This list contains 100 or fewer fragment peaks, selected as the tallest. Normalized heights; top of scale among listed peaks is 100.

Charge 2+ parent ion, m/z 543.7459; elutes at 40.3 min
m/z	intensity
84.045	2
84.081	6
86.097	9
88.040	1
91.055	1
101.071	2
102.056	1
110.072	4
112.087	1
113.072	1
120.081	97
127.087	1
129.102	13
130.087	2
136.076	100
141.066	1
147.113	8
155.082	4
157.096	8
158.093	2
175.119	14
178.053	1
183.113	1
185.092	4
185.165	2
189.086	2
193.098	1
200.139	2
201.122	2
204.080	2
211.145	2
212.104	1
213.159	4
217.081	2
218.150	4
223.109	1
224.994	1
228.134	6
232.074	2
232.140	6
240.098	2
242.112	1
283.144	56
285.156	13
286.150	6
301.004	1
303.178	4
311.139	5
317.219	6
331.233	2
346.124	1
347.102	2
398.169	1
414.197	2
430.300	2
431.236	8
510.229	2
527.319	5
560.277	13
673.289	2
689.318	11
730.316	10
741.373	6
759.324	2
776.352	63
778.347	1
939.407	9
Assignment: FYSEEQQR
Estimated confidence: confident, 99%
Lower-ranked matches: nothing close
Mods: none; Elemental formula: C47H67N13O17; Bonds covered: 7 of 7; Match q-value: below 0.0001; Order not shown by the fragments: none
Ion assignments: {"imm E-H2O": 84.045, "imm Q": 101.071, "imm E": 102.056, "imm R-NH3": 112.087, "imm F": 120.081, "imm Y": 136.076, "y1-NH3": 158.093, "y1": 175.119, "SE-CO internal": 189.086, "SE internal": 217.081, "a2": 283.144, "y2-NH3": 286.150, "y2": 303.178, "b2": 311.139, "SEE internal": 346.124, "b3": 398.169, "y3": 431.236, "y4": 560.277, "y5": 689.318, "y6-NH3": 759.324, "y6": 776.352, "y7": 939.407}

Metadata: This sample is of Glycine max origin. The peptides come from proteins digested with trypsin. The mass spectrometer was Q Exactive HF.